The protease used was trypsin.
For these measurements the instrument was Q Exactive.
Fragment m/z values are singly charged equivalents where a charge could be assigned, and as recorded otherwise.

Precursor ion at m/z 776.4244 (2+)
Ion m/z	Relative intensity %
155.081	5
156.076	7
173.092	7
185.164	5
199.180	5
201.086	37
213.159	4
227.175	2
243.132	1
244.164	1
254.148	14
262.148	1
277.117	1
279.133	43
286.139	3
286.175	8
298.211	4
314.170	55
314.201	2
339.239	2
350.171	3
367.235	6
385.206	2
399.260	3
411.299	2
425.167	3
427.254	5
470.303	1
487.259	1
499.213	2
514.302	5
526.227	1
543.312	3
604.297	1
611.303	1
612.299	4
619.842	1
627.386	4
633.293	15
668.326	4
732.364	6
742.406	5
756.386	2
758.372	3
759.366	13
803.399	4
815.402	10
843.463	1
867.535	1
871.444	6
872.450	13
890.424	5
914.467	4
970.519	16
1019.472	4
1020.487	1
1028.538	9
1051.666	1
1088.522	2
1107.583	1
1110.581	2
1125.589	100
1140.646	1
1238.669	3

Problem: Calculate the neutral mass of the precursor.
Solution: First m/z − 1.00728, then × 2: 1550.834 Da.

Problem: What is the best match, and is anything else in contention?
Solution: AEIIPGVLFIDEVH
Posterior probability: 0.99

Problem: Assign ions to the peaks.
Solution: y1 at 156.076, y4 at 499.213, y5 at 612.299, y6 at 759.366, y7 at 872.450, y9 at 1028.538, y10 at 1125.589, y11 at 1238.669, y11++ at 619.842, b2 at 201.086, b3 at 314.170, b4 at 427.254, y10-H2O at 1107.583, a2 at 173.092, a3 at 286.175, a4 at 399.260, PG internal at 155.081, VL-CO internal at 185.164, II-CO internal at 199.180, VL internal at 213.159, II internal at 227.175, EI internal at 243.132, PGV internal at 254.148, IPGV internal at 367.235, PGVLF internal at 514.302, PGVLFI internal at 627.386

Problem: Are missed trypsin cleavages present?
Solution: Count: 0.

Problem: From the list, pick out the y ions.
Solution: y1, y4, y5, y6, y7, y9, y10 and y11.